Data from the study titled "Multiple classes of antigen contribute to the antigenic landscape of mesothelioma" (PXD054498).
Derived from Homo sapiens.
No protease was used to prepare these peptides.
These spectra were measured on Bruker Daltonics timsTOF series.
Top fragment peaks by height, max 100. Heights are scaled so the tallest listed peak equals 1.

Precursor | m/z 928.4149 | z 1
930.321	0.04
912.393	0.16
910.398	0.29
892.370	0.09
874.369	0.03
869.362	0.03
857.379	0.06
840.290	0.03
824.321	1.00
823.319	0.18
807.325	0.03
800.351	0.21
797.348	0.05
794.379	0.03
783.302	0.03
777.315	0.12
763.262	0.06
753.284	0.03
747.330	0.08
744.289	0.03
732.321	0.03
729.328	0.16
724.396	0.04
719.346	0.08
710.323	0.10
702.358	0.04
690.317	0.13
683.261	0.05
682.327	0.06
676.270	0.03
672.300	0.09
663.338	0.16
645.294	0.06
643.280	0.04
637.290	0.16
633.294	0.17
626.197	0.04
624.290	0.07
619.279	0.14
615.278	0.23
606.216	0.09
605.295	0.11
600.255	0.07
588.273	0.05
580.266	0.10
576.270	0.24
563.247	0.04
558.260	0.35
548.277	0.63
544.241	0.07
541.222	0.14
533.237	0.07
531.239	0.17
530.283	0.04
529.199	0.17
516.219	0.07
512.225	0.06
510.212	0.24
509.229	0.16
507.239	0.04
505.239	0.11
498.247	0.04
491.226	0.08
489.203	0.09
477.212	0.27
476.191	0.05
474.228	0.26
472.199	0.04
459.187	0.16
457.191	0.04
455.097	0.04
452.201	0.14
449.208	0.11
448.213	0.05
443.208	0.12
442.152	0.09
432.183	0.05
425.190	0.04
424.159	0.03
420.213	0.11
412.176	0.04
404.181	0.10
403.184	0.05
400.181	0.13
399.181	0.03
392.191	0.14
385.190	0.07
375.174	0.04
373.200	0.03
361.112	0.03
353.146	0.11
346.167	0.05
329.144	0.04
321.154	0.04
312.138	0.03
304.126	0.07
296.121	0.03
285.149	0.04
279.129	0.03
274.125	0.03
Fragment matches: [(285.149, "int GAGV"), (296.121, "y3+"), (353.146, "y4+"), (449.208, "a6+"), (452.201, "y5+"), (459.187, "b6-H2O+"), (477.212, "b6+"), (509.229, "y6+"), (548.277, "a7+"), (558.260, "b7-H2O+"), (576.270, "b7+"), (580.266, "y7+"), (605.295, "a8+"), (615.278, "b8-H2O+"), (633.294, "b8+"), (637.290, "y8+"), (672.300, "b9-H2O+"), (690.317, "b9+"), (719.346, "a10+"), (729.328, "b10-H2O+"), (747.330, "b10+"), (800.351, "y9+"), (857.379, "y10+"), (910.398, "precursor-H2O+")]
Candidate sequences:
  AGYGAGVGGGY - 0.99
Elemental formula: C41H57N11O14
Calculated monoisotopic mass: 927.4086 Da
Mass error: -1.1 ppm
Matched intensity: 40%
Source protein: ATP-dependent RNA helicase A (DHX9, Q08211)
Precursor neutral mass: 927.408 Da
Order not shown by the fragments: none